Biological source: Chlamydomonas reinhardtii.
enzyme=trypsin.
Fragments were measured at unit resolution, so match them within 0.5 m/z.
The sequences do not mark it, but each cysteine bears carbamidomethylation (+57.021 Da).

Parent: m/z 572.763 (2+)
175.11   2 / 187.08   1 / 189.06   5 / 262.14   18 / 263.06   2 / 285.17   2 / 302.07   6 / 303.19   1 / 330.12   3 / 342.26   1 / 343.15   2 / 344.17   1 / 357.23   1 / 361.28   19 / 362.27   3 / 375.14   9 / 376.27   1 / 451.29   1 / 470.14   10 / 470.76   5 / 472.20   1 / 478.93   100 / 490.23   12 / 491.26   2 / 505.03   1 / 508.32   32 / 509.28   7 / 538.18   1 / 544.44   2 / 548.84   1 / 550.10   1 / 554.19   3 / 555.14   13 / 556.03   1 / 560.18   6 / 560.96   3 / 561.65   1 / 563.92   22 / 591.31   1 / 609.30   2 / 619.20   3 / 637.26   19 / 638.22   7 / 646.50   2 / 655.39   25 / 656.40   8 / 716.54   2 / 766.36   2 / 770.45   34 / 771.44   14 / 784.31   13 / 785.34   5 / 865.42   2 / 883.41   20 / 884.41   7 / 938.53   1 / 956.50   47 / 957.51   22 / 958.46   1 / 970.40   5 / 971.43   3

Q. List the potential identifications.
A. GMWDFFVSR [confident]

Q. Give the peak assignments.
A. 175.11 = y1; 189.06 = b2; 262.14 = y2; 361.28 = y3; 362.27 = y3 isotope; 375.14 = b3; 376.27 = b3 isotope; 478.93 = y7^2+; 490.23 = b4; 508.32 = y4; 509.28 = y4 isotope; 544.44 = y8^2+; 563.92 = precursor-18^2+; 609.30 = a5; 619.20 = b5-18; 637.26 = b5; 638.22 = b5 isotope; 655.39 = y5; 656.40 = y5 isotope; 770.45 = y6; 771.44 = y6 isotope; 784.31 = b6; 785.34 = b6 isotope; 883.41 = b7; 884.41 = b7 isotope; 956.50 = y7; 957.51 = y7 isotope; 970.40 = b8; 971.43 = b8 isotope

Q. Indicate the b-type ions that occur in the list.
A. b2, b3, b4, b5, b6, b7 and b8.

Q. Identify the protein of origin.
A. Crossover junction endonuclease MUS81-like HHH domain-containing protein (CHLRE_09g388726v5, A0A2K3DDZ0), residues 183 to 191.

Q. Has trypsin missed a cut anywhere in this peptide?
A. Missed cleavages: none.

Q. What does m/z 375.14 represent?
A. m/z 375.14, ion b3, the first 3 residues (GMW), charge 1+.